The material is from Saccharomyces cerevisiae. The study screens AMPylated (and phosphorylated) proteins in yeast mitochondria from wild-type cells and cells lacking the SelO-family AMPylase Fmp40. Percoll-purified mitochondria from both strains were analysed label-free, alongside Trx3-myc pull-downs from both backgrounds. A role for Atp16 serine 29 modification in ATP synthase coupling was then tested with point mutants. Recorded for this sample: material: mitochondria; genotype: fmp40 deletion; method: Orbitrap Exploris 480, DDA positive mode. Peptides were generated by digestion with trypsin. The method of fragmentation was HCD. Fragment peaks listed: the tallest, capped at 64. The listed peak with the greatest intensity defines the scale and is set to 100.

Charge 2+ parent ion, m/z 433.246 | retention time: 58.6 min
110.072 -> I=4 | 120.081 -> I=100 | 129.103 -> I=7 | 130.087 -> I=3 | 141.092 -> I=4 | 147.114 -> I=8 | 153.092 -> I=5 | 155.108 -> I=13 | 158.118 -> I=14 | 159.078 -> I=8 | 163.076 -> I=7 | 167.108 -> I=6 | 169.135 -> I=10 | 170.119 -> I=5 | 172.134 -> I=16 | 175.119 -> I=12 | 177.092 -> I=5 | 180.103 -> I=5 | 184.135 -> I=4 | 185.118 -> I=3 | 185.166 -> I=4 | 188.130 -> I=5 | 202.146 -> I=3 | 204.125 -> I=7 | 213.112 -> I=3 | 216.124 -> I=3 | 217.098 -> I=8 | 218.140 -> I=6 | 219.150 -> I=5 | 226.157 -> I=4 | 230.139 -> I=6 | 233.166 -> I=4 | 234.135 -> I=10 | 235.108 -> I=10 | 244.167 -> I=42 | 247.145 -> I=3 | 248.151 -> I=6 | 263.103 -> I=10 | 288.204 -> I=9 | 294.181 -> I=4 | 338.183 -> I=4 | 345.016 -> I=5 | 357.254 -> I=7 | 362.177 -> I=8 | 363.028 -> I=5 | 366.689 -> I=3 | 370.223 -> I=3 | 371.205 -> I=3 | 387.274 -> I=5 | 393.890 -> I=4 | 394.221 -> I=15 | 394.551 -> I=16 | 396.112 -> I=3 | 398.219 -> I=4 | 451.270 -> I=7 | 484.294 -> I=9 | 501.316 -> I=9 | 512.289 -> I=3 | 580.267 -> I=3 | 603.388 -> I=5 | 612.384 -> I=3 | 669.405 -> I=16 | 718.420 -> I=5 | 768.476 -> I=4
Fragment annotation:
y1 +K: 147.114
y2 +P: 244.167
y3 +L: 357.254
y5 +FV: 603.388
y6 +N[Deamidated]: 718.420
b2 +FN[Deamidated]: 263.103
y1-H2O: 129.103
y1-NH3: 130.087
y2-H2O: 226.157
a2: 235.108
immonium F: 120.081
Interpretation: FN[Deamidated]FVLPK
Chance of being right: 99%
Calculated monoisotopic mass: 864.4745 Da; Share of listed intensity explained: 37%; Bonds covered: 5 of 6; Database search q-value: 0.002; Source protein: Acetolactate synthase catalytic subunit, mitochondrial (ILV2, P07342); Position in protein: 131-137; Species: Saccharomyces cerevisiae; Precursor neutral mass: 864.477 Da; Residues whose order the peaks leave open: F3-V4